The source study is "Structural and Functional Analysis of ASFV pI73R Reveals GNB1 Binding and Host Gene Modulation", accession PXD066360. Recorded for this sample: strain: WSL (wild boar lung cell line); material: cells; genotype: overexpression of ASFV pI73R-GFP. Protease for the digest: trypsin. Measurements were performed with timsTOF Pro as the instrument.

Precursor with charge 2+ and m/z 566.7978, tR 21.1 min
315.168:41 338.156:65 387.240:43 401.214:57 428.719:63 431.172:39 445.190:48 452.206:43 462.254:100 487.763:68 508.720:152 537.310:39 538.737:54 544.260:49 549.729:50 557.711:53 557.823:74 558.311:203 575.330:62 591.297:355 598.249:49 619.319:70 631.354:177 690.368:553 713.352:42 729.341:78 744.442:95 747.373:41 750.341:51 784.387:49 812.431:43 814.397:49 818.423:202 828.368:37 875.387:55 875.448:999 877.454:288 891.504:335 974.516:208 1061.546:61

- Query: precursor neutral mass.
  1131.581 Da; that is (m/z − 1.00728) times 2.

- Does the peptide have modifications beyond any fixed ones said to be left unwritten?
  No, nothing to report.

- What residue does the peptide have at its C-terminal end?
  K = lysine.

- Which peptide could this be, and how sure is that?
  ASVGQVESDLK
Estimated confidence: 99%
Close rivals: none

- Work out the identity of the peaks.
  b(4) (315.17), internal-ESDL (445.19), y(4) (462.25), y(9)++ (487.76), y(5) (591.30), y(6) (690.37), y(7) (818.42), y(8) (875.45), y(9) (974.52), y(10) (1061.55)

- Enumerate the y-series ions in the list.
  y4, y5, y6, y7, y8, y9 and y10.

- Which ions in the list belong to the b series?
  b4.

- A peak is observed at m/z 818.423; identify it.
  m/z 818.423 corresponds to y(7), i.e. the last 7 residues (QVESDLK), charge 1+.